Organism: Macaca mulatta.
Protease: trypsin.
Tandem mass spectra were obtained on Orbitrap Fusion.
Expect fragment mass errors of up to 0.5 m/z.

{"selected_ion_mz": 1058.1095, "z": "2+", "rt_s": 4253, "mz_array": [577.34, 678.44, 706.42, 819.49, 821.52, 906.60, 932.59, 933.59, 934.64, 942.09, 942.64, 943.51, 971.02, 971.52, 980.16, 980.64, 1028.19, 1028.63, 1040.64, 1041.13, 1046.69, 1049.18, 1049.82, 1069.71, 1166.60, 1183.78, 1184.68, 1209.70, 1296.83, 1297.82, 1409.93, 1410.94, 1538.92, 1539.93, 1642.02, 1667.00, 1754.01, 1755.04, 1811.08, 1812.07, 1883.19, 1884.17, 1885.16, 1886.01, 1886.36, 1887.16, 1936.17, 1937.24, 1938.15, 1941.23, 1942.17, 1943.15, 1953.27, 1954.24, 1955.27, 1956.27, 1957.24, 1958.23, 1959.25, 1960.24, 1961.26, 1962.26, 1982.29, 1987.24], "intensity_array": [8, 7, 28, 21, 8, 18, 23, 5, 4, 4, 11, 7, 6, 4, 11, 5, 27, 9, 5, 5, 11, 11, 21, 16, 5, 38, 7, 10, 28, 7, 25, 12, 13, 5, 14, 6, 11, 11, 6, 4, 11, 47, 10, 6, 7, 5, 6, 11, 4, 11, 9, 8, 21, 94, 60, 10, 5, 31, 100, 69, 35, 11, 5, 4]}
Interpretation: (tmtpro)-GSQELLNYK(tmtpro)LEGR
Est. probability: 99%
Mods: a TMTpro tag on the N-terminus and a TMTpro tag on K9
Molecular formula: C81[13C]14H157N21[15N]4O28
Mass error: +3.0 ppm
Matched intensity: 41%
Backbone bonds with an ion: 11 of 12
Precursor neutral mass: 2114.204 Da
Residues whose order the peaks leave open: L10-E11
Peak assignments: 577.34 is b3; 678.44 is a4; 706.42 is b4; 819.49 is b5; 821.52 is b9++; 906.60 is y5; 932.59 is b6; 933.59 is b6 isotope; 942.64 is b11++; 1028.63 is b7-H2O; 1046.69 is b7; 1049.18 is precursor-H2O++; 1069.71 is y6; 1183.78 is y7; 1184.68 is y7 isotope; 1209.70 is b8; 1296.83 is y8; 1297.82 is y8 isotope; 1409.93 is y9; 1410.94 is y9 isotope; 1538.92 is y10; 1539.93 is y10 isotope; 1642.02 is b9; 1667.00 is y11; 1754.01 is y12; 1884.17 is b11; 1885.16 is b11 isotope; 1941.23 is b12; 1942.17 is b12 isotope